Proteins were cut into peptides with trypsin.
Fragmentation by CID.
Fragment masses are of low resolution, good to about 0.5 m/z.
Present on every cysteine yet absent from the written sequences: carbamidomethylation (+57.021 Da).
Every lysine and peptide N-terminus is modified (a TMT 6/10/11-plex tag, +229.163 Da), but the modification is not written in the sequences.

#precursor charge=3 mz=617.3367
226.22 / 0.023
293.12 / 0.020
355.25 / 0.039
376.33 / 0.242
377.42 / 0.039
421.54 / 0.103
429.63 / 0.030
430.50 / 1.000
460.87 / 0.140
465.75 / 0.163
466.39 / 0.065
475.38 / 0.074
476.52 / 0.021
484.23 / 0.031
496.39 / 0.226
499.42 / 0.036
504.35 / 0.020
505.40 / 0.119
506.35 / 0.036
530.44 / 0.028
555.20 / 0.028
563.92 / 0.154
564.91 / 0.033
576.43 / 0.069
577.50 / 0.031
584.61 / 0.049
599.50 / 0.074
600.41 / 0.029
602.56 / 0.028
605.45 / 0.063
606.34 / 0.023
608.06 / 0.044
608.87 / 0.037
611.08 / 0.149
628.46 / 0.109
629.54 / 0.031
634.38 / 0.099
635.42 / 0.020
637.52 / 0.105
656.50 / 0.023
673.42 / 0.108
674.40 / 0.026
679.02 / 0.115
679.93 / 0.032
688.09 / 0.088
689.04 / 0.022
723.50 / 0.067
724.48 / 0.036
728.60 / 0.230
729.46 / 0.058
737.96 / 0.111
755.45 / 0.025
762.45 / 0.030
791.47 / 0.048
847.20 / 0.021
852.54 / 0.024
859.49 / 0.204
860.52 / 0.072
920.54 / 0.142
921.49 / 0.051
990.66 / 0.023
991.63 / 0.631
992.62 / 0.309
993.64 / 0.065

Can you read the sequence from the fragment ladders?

For the precursor at m/z 617.3367 in charge state 3+, the neutral mass is 1848.988 Da.

Take water plus a proton (19.018) as the start and read the y series from the C-terminus:
y1 376.33: +357.31 = K(+229.16)
y2 505.40: +129.07 = E
y3 634.38: +128.98 = E
y4 762.45: +128.07 = Q
y5 859.49: +97.04 = P
End of the y ladder to MH+: 990.51 = an unread stretch

b ions: N-terminus first, starting mass one proton (1.007):
b? 628.46: +627.45 = an unread stretch
b? 791.47: +163.01 = Y
b? 920.54: +129.07 = E
b? 991.63: +71.09 = A

Result: [gap 627.45]YEAPQEEK, incomplete where a mass is shown.

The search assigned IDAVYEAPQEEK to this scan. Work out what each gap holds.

Gap 627.45 -> (tmt)-IDAV (627.379)
Its calculated mass is 1848.987 Da, and the precursor gives 1848.988.

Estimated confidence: 99%
Peak annotations:
376.33	y1
377.42	y1 isotope
430.50	y5++ or a2
460.87	b6++
465.75	y6++
496.39	b7++
505.40	y2
506.35	y2 isotope
530.44	y7++
628.46	b4
629.54	b4 isotope
634.38	y3
635.42	y3 isotope
673.42	b10++
688.09	y10-H2O++
737.96	b11++
762.45	y4
791.47	b5
859.49	y5
860.52	y5 isotope
920.54	b6
921.49	b6 isotope
991.63	b7
992.62	b7 isotope